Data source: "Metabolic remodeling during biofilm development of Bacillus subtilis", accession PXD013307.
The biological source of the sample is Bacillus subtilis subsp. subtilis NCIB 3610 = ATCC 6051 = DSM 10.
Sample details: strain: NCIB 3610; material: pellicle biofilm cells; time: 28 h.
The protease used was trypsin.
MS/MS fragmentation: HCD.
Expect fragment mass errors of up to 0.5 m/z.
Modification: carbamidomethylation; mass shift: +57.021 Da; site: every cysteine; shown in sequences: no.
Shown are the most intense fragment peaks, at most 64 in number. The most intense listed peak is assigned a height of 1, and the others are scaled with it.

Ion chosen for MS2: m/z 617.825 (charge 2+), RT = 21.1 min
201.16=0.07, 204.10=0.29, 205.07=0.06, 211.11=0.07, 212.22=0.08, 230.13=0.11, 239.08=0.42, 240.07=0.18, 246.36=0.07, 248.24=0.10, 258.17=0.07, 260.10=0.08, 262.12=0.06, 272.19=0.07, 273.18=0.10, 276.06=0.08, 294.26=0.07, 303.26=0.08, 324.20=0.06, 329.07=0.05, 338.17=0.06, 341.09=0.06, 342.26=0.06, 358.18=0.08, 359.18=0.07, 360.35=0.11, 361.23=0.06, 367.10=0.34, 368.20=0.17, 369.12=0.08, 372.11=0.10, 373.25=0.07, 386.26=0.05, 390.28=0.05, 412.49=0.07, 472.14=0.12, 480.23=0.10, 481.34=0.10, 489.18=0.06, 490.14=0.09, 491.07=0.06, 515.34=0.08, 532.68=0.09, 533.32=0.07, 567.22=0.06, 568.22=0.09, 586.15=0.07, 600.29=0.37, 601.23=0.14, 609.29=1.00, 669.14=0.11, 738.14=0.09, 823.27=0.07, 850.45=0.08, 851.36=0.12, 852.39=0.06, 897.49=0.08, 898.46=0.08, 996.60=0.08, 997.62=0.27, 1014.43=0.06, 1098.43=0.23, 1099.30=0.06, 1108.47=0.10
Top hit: HTVTQTSLYGK [firm]
Molecular formula: C54H87N15O18
Monoisotopic mass: 1233.6354 Da
Bond coverage: 5 of 10
Source protein: Ornithine carbamoyltransferase (argF, P18186)
Protein's organism: Bacillus subtilis
Peak identities: 204.10: y_2, 211.11: a_2, 239.08: b_2, 338.17: b_3, 367.10: y_3, 480.23: y_4, 850.45: b_8-18, 851.36: b_8-17, 852.39: b_8-17 M+1, 897.49: y_8, 996.60: y_9, 1014.43: b_9-17